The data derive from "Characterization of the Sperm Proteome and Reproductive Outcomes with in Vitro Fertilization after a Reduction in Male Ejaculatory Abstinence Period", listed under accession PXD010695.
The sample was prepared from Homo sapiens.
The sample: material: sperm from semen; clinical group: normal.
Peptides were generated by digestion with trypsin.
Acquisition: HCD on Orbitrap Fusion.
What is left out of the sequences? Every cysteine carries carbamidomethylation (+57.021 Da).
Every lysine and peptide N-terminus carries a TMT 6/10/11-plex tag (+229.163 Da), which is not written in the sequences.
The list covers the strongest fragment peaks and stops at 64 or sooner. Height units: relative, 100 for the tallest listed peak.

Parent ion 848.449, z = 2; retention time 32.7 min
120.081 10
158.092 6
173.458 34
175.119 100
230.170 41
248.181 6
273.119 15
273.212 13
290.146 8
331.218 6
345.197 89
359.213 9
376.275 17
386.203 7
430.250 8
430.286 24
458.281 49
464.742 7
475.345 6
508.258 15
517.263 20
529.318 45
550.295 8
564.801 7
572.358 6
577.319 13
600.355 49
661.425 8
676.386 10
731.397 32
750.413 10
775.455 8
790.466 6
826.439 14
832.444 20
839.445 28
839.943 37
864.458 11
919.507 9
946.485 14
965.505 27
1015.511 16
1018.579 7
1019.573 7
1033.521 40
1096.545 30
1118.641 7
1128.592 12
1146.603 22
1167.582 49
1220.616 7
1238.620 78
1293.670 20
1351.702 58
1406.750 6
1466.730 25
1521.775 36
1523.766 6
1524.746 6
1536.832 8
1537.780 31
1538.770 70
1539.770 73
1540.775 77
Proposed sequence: DIAAMTNSLFIDR
ID confidence: near certain, 99%
Modifications: only the fixed ones; Molecular formula: C71[13C]4H123N18[15N]O23S; Calculated mass: 1694.8864 Da; Intensity explained: 65%; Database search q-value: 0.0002; Species: Homo sapiens; Observed mass: 1694.883 Da
Ion assignments:
y1+	175.119
b1+	345.197
y11+	1238.620
y12+	1351.702
y10+	1167.582
b4+	600.355
b2+	458.281
b3+	529.318
intact tag	230.170
b8+	1033.521
precursor-NH3++	839.943
b12+	1521.775
b5+	731.397
y9+	1096.545
precursor-H2O++	839.445
y8+	965.505
a2+	430.286
b9+	1146.603
b6+	832.444
b10+	1293.670
b8-H2O+	1015.511
y2-NH3+	273.119
b7+	946.485
b9-H2O+	1128.592
y7+	864.458
y6+	750.413
imm F	120.081
y4+	550.295
y2+	290.146
y11-H2O+	1220.616
y3-NH3+	386.203
a4+	572.358
y1-NH3+	158.092
b11+	1406.750
Probably mixed in: EAFVVEEWVK [z=2] - y1+ 376.275, b2+ 430.250, y2+ 475.345, b3+ 577.319, y3+ 661.425, b4+ 676.386, b5+ 775.455, y4+ 790.466, y5+ 919.507, y6+ 1018.579